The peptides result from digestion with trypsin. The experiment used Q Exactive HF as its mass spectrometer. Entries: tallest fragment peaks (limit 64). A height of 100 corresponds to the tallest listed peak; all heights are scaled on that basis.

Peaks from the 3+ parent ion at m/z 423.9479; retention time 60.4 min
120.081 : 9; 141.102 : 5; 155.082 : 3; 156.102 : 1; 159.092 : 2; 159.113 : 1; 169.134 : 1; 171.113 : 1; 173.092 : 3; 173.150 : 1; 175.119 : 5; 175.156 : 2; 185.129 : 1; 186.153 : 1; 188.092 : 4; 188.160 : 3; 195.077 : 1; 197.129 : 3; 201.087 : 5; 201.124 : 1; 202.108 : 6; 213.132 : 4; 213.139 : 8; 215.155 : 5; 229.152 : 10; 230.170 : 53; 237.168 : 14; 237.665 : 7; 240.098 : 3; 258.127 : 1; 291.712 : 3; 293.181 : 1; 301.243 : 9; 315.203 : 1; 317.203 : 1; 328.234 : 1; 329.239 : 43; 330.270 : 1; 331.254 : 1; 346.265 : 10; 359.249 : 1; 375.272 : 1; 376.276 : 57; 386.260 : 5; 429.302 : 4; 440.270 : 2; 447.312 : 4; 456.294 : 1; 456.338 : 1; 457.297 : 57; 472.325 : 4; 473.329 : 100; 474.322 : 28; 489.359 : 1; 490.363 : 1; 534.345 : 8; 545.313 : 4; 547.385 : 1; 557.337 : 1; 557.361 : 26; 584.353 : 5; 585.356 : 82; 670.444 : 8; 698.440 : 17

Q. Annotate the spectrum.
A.
y1 +K[TMT6plex]: 376.276
y2 +P: 473.329
y2^2: 237.168
b1 +[TMT6plex]-V: 329.239
b2 +Q: 457.297
b3 +Q: 585.356
b4 +L: 698.440
y1-NH3: 359.249
b2-NH3: 440.270
a1: 301.243
a2: 429.302
a3: 557.361
a4: 670.444
internal VP-CO: 169.134
internal VP: 197.129
cleaved tag: 230.170

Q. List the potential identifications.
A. [TMT6plex]-VQQLVPK[TMT6plex] [firm, 99%]

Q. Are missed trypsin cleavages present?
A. Missed sites: 0.

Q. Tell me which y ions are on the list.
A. y1 and y2.

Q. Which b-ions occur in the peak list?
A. b1, b2, b3 and b4.

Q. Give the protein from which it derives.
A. Alpha-actinin-4 (Actn4, P57780), residues 627 to 633.